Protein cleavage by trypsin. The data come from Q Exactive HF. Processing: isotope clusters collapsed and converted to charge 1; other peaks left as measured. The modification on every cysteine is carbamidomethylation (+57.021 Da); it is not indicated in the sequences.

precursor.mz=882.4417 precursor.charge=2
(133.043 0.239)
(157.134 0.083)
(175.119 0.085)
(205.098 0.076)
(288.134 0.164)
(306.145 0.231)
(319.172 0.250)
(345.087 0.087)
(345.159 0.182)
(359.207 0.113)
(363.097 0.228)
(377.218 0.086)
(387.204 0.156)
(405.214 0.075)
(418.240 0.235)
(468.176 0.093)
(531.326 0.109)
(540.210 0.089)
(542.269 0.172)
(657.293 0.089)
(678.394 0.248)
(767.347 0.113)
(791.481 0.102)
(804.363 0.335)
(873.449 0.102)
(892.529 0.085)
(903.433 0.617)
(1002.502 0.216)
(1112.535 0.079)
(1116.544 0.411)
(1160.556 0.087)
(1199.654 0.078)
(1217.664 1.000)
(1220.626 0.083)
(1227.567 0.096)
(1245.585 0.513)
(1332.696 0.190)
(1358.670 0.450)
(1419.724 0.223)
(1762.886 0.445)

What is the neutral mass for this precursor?
Computed: 1762.869 Da. Method: (m/z − 1.00728) × 2.

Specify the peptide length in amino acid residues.
The peptide has 16 residues.

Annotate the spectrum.
175.119 y1 +R | 319.172 y3 +SG | 418.240 y4 +V | 531.326 y5 +I | 678.394 y6 +F | 791.481 y7 +I | 892.529 y8 +T | 1217.664 y11 +PNN | 1332.696 y12 +D | 1419.724 y13 +S | 345.159 b3 +ALC | 1199.654 y11-H2O | 157.134 a2 | 345.087 CSD-H2O internal | 363.097 CSD internal | 133.043 imm C(cam)

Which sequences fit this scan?
ALCSDPNNTIFIVSGR [high, 99%]
Another precursor seems to contribute: FGTVLENVVFDEHTR (2+, m/z 881.94): 205.098 b2 | 306.145 b3 | 405.214 b4 | 542.269 y4 | 657.293 y5 | 804.363 y6 | 903.433 y7 | 1002.502 y8 | 1116.544 y9 | 1245.585 y10 | 1358.670 y11